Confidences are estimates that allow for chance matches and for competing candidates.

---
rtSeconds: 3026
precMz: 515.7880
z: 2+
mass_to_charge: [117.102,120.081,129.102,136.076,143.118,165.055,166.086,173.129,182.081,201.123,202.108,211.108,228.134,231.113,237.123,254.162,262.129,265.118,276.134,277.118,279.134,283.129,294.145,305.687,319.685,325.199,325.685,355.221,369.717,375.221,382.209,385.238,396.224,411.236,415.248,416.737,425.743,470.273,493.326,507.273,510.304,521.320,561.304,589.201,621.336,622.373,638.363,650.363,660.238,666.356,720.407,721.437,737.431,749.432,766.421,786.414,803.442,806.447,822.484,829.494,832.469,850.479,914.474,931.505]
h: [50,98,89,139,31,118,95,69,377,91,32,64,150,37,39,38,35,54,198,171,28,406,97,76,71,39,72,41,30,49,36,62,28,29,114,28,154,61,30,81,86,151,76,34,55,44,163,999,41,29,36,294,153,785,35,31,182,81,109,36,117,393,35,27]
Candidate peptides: {"VQKNPAVQF": "99%"}
Molecular formula: C47H75N13O13 | Theoretical neutral mass: 1029.5607 Da | Mass error: +0.7 ppm | Cleavages seen: 6 of 8 | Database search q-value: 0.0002 | Source protein: E3 ubiquitin-protein ligase listerin (LTN1, O94822) | Taxon: Homo sapiens | Neutral mass: 1029.561 Da
Identified fragments: {"immonium F": 120.081, "y1": 166.086, "b2-NH3": 211.108, "b2": 228.134, "y2-H2O": 276.134, "y2-NH3": 277.118, "y2": 294.145, "b6(2+)": 319.685, "int. NPAV": 382.209, "int. PAVQ": 396.224, "int. KNPA": 411.236, "b4": 470.273, "parent-NH3(2+)": 507.273, "y5": 561.304, "b6-NH3": 621.336, "b6": 638.363, "b7-NH3": 720.407, "b7": 737.431, "y7-NH3": 786.414, "y7": 803.442, "y8-NH3": 914.474, "y8": 931.505}
Further peaks fit a co-eluting peptide: RPAPVEVTY (2+), giving y1 182.081, b2 254.162, y2 283.129, b3 325.199, b5 521.320, b6 650.363, b7 749.432, b8 850.479

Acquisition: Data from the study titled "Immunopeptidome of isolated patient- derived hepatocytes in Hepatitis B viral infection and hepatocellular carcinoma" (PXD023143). Organism(s): Homo sapiens. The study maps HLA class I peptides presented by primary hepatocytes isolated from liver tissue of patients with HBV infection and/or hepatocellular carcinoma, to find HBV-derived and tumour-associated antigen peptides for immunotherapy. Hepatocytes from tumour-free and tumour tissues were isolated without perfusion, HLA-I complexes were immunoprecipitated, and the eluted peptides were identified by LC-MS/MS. Sample conditions: extract: HLA-I bound peptides (immunoprecipitation). Take into account that no protease digestion was applied to these peptides. Recorded with HCD fragmentation (instrument: Orbitrap Fusion Lumos).